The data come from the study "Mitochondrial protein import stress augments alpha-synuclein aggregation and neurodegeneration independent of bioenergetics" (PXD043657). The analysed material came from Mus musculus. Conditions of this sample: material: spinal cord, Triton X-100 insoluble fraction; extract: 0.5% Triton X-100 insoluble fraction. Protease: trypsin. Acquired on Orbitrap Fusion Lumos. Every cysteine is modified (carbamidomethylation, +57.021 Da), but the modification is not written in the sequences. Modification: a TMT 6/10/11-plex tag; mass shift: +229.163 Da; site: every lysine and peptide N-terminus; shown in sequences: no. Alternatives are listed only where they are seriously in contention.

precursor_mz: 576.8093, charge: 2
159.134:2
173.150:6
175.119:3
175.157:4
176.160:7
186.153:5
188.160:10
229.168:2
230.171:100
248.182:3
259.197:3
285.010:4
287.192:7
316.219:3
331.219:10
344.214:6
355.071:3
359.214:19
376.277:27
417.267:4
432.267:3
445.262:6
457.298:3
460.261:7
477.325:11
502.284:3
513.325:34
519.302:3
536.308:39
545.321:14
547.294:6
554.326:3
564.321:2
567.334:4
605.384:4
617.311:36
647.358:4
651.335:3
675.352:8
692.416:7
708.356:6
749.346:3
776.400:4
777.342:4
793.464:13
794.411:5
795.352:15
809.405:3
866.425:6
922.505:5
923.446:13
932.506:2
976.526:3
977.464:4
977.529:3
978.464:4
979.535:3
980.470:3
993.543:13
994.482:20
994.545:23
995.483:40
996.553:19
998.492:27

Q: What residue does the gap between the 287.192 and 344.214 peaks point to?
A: The observed gap, 57.022, agrees with the residue mass of glycine (G), 57.021.

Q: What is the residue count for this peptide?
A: 7 residues long.

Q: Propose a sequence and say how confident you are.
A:
#1 GGTGDCK [0.99]

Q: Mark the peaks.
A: {"376.277": "y(1)", "536.308": "y(2)", "651.335": "y(3)", "708.356": "y(4)", "809.405": "y(5)", "866.425": "y(6)", "287.192": "b(1)", "344.214": "b(2)", "445.262": "b(3)", "502.284": "b(4)", "617.311": "b(5)", "777.342": "b(6)", "259.197": "a(1)", "316.219": "a(2)", "417.267": "a(3)", "749.346": "a(6)", "230.171": "intact tag"}

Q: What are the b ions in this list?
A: b1, b2, b3, b4, b5 and b6.

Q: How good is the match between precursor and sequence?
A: Calc. m/z 576.8078, error +2.6 ppm.

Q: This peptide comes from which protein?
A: Branched-chain-amino-acid aminotransferase, cytosolic (Bcat1, P24288), residues 216 to 222.

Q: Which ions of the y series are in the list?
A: y1, y2, y3, y4, y5 and y6.